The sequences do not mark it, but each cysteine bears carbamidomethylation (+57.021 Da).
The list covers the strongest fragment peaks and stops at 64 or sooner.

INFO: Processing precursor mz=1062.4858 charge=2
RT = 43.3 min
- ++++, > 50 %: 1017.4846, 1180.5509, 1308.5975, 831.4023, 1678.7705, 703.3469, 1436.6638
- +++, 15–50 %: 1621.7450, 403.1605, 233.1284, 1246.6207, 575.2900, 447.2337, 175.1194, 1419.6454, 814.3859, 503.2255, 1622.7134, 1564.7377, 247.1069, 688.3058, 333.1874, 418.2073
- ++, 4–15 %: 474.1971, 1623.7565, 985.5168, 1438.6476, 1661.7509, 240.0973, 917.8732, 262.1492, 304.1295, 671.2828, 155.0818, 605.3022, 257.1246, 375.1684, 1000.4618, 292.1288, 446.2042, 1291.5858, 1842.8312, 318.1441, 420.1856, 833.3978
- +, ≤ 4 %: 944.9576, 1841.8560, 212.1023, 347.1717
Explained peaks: 175.1194 is y(1) +R, 262.1492 is y(2) +S, 333.1874 is y(3) +A, 447.2337 is y(4) +N, 575.2900 is y(5) +Q, 703.3469 is y(6) +Q, 831.4023 is y(7) +Q, 1017.4846 is y(8) +W, 1180.5509 is y(9) +Y, 1308.5975 is y(10) +Q, 1436.6638 is y(11) +Q, 1564.7377 is y(12) +Q, 1621.7450 is y(13) +G, 1678.7705 is y(14) +G, 1841.8560 is y(15) +Y, 446.2042 is b(5), 503.2255 is b(6) +G, 688.3058 is b(8) +GQ, 814.3859 is y(7)-NH3, 1000.4618 is y(8)-NH3, 1291.5858 is y(10)-NH3, 1419.6454 is y(11)-NH3, 1661.7509 is y(14)-NH3, 671.2828 is b(8)-NH3, 418.2073 is a(5), 155.0818 is internal GP, 212.1023 is internal GGP, 257.1246 is internal QQ, 292.1288 is internal QY, 318.1441 is internal GPY, 375.1684 is internal GGPY, 420.1856 is internal QQY
Best match: AGGPYGGQQQYWQQQNASR
Conf.: 0.99
Molecular formula: C91H130N30O30 | Precursor mass error: +0.1 ppm | Matched intensity: 78% | Cleavages seen: 15 of 18 | Order taken from the database: A1-P4

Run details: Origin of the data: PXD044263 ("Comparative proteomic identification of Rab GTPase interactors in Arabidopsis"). Sample from Arabidopsis thaliana. Experimental condition: strain: Col-0; material: roots; treatment: naphthyl acetic acid; dose: 5 µM; time: 3 days after treatment (17 days growth); medium: 0.3x Murashige and Skoog, 1% sucrose, liquid; extract: anti-GFP co-immunoprecipitation of crosslinked microsomes. enzyme=trypsin. Spectra from Q Exactive.